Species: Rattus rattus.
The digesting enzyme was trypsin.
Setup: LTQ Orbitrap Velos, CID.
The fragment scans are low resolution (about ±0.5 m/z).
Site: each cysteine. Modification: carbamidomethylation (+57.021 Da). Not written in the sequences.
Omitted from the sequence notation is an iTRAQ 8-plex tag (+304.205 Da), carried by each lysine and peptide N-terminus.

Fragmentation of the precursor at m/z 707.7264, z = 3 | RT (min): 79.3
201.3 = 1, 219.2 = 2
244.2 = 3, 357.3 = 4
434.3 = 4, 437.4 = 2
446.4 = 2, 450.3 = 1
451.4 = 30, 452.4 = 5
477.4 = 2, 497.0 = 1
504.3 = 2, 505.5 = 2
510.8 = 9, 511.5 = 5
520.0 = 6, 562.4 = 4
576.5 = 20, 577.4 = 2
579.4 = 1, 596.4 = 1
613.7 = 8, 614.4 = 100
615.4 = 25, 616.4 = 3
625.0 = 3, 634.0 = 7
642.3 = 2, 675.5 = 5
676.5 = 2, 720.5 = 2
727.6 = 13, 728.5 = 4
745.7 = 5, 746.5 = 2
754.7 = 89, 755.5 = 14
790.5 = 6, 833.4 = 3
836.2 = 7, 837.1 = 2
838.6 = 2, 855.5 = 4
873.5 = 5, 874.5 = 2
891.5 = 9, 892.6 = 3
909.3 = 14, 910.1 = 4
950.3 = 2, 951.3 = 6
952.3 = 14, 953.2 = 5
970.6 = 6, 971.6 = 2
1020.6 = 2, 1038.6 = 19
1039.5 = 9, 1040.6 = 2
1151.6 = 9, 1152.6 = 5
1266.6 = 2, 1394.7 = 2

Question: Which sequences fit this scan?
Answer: EQLDTFIDQLYK
P(correct): 99%

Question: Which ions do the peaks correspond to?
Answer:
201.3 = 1 n/a, 219.2 = 2 n/a
244.2 = 3 n/a, 357.3 = 4 n/a
434.3 = 4 n/a, 437.4 = 2 n/a
446.4 = 2 n/a, 450.3 = 1 n/a
451.4 = 30 y1, 452.4 = 5 y1 isotope
477.4 = 2 n/a, 497.0 = 1 n/a
504.3 = 2 n/a, 505.5 = 2 n/a
510.8 = 9 b6-H2O 2+, 511.5 = 5 n/a
520.0 = 6 b6 2+, 562.4 = 4 b2
576.5 = 20 b7 2+, 577.4 = 2 n/a
579.4 = 1 n/a, 596.4 = 1 n/a
613.7 = 8 n/a, 614.4 = 100 y2
615.4 = 25 y2 isotope, 616.4 = 3 n/a
625.0 = 3 b8-H2O 2+, 634.0 = 7 b8 2+
642.3 = 2 n/a, 675.5 = 5 b3
676.5 = 2 b3 isotope, 720.5 = 2 n/a
727.6 = 13 y3, 728.5 = 4 y3 isotope
745.7 = 5 n/a, 746.5 = 2 n/a
754.7 = 89 b10 2+, 755.5 = 14 n/a
790.5 = 6 b4, 833.4 = 3 n/a
836.2 = 7 n/a, 837.1 = 2 n/a
838.6 = 2 n/a, 855.5 = 4 y4
873.5 = 5 b5-H2O, 874.5 = 2 n/a
891.5 = 9 b5, 892.6 = 3 b5 isotope
909.3 = 14 n/a, 910.1 = 4 n/a
950.3 = 2 n/a, 951.3 = 6 n/a
952.3 = 14 n/a, 953.2 = 5 n/a
970.6 = 6 y5, 971.6 = 2 y5 isotope
1020.6 = 2 n/a, 1038.6 = 19 b6
1039.5 = 9 b6 isotope, 1040.6 = 2 n/a
1151.6 = 9 b7, 1152.6 = 5 b7 isotope
1266.6 = 2 b8, 1394.7 = 2 b9

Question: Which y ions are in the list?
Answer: y1, y2, y3, y4 and y5.